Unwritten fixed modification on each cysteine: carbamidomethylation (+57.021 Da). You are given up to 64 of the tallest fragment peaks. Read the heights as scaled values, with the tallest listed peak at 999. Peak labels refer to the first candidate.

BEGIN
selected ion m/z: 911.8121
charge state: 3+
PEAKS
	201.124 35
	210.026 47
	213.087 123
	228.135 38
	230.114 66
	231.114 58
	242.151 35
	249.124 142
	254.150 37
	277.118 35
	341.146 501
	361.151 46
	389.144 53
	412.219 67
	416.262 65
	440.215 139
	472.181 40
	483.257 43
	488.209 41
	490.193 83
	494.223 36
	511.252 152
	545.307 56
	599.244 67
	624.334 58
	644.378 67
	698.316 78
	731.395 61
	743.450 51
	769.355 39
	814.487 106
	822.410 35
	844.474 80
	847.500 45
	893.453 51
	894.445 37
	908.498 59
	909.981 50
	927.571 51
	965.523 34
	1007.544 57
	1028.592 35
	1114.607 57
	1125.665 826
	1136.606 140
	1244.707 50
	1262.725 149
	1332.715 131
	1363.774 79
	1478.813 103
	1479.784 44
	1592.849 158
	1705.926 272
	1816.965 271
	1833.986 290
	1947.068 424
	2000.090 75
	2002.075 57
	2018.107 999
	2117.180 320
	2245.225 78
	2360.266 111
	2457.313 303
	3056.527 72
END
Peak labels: [(416.262, "y3 +LQR"), (545.307, "y4 +E"), (644.378, "y5 +V"), (743.450, "y6 +V"), (814.487, "y7 +A"), (927.571, "y8 +L"), (1125.665, "y10 +PT"), (1262.725, "y11 +H"), (1363.774, "y12 +T"), (1478.813, "y13 +D"), (1592.849, "y14 +N"), (1705.926, "y15 +L"), (1833.986, "y16 +Q"), (1947.068, "y17 +I"), (2018.107, "y18 +A"), (2117.180, "y19 +V"), (2245.225, "y20 +Q"), (2360.266, "y21 +D"), (2457.313, "y22 +P"), (277.118, "b2 +EF"), (1244.707, "y11-H2O"), (731.395, "y13-NH3++"), (844.474, "y15-H2O++"), (1816.965, "y16-NH3"), (908.498, "y16-H2O++"), (965.523, "y17-NH3++"), (2000.090, "y18-H2O"), (1114.607, "y20-NH3++"), (599.244, "b5-H2O"), (698.316, "b6-H2O"), (769.355, "b7-H2O"), (249.124, "a2"), (213.087, "int PD"), (228.135, "int QV"), (242.151, "int IQ"), (341.146, "int PDQ"), (440.215, "int PDQV"), (511.252, "int PDQVA"), (624.334, "int PDQVAI")]
ID: EFPDQVAIQLNDTHPTLAVVELQR, 0.99
Modifications: none; Molecular formula: C121H193N33O39; Share of listed intensity explained: 82%; Backbone bonds with an ion: 19 of 23; Species: Sordaria macrospora; Observed mass: 2732.414 Da; Residues the ladder does not order: E1-F2, P15-T16, L22-R24

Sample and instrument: The biological material was derived from Sordaria macrospora. Sample conditions: material: mycelium; medium: Sordaria Westergaard's medium with 50 nM biotin and 40 mg/L arginine; time: 4 days growth; treatment: biotin boost 10 µM, 30 min; extract: biotin affinity purification (Strep-Tactin). The peptides come from proteins digested with trypsin. The spectra were recorded on Q Exactive HF. Charge deconvolution was applied to those fragments whose charge was readable.